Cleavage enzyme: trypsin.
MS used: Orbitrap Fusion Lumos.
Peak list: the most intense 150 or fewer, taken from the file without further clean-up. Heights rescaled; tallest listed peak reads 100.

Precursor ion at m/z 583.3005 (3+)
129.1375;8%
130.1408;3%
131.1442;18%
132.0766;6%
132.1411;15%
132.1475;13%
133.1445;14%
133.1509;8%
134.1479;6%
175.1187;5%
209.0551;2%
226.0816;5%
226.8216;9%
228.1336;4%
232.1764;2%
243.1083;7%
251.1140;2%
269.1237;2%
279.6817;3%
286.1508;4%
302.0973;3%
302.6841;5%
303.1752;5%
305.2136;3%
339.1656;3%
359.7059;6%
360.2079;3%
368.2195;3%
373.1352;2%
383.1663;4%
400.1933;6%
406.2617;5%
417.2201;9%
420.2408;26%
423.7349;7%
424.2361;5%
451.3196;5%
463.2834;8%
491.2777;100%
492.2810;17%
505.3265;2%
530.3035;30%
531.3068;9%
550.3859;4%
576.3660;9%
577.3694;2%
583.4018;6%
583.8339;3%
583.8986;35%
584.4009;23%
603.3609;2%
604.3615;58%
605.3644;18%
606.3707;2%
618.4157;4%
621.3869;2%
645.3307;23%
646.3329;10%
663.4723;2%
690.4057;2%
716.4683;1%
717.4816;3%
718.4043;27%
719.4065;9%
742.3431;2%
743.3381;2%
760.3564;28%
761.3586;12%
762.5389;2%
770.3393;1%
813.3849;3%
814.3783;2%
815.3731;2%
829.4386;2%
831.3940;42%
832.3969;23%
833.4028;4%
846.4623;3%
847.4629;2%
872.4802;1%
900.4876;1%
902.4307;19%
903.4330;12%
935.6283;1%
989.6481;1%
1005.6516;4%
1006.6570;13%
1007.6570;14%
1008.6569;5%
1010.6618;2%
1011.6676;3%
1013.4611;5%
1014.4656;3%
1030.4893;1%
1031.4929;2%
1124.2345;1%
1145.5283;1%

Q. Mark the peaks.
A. 129.1375 -> reporter, 130.1408 -> reporter, 131.1442 -> reporter, 132.1411 -> reporter, 132.1475 -> reporter, 133.1445 -> reporter, 133.1509 -> reporter, 134.1479 -> reporter, 175.1187 -> y1, 228.1336 -> int(LN), 243.1083 -> int(NQ), 286.1508 -> y2-17, 302.0973 -> int(ADD), 303.1752 -> y2, 305.2136 -> tag ion, 373.1352 -> int(AADD), 400.1933 -> y3-17, 417.2201 -> y3, 420.2408 -> b1, 463.2834 -> a2, 491.2777 -> b2, 492.2810 -> b2+i, 530.3035 -> y4, 531.3068 -> y4+i, 576.3660 -> a3, 577.3694 -> a3+i, 604.3615 -> b3, 605.3644 -> b3+i, 606.3707 -> b3+2i, 645.3307 -> y5, 646.3329 -> y5+i, 690.4057 -> a4, 718.4043 -> b4, 719.4065 -> b4+i, 742.3431 -> y6-18, 760.3564 -> y6, 761.3586 -> y6+i, 813.3849 -> y7-18, 829.4386 -> b5-17, 831.3940 -> y7, 832.3969 -> y7+i, 833.4028 -> y7+2i, 846.4623 -> b5, 847.4629 -> b5+i, 902.4307 -> y8, 903.4330 -> y8+i, 1013.4611 -> y9-17, 1014.4656 -> y9-17+i, 1030.4893 -> y9

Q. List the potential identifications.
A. (tmtpro)-DALNQAADDLNQR (prob. 0.99)

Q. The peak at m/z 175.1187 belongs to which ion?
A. m/z 175.1187 is assigned as y1, that is, the last residue (R), charge 1+.

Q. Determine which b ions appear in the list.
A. b1, b2, b3, b4 and b5.

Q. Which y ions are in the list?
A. y1, y2, y3, y4, y5, y6, y7, y8 and y9.

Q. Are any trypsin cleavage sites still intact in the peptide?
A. No, none.